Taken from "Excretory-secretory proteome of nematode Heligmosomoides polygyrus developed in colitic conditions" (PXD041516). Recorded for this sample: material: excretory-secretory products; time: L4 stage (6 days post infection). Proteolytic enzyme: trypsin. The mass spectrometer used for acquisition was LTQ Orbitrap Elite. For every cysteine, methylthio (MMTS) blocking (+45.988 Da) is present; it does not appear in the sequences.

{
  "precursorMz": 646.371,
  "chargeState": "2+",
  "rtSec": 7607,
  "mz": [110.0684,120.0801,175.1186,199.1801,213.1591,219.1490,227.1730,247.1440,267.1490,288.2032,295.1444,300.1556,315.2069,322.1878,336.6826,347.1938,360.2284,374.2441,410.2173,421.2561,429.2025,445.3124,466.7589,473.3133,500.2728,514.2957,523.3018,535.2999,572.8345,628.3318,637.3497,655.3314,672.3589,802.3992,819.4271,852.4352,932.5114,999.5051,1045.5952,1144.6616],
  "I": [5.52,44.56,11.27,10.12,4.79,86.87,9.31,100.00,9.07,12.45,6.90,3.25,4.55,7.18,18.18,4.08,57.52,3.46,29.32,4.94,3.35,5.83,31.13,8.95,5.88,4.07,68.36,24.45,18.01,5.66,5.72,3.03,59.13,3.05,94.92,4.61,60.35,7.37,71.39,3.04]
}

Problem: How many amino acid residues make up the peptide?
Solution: Residue count: 10.

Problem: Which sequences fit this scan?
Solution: FVLLFHNVFR
Assignment confidence: firm, 99%

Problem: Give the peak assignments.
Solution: y1 = 175.1186 | y2 = 322.1878 | y3 = 421.2561 | y4 = 535.2999 | y5 = 672.3589 | y5(2+) = 336.6826 | y6 = 819.4271 | y6(2+) = 410.2173 | y7 = 932.5114 | y7(2+) = 466.7589 | y8 = 1045.5952 | y8(2+) = 523.3018 | y9 = 1144.6616 | y9(2+) = 572.8345 | b2 = 247.1440 | b3 = 360.2284 | b4 = 473.3133 | y5-17 = 655.3314 | y6-17 = 802.3992 | a2 = 219.1490 | int(VL) = 213.1591 | int(LLF) = 374.2441 | Imm-F = 120.0801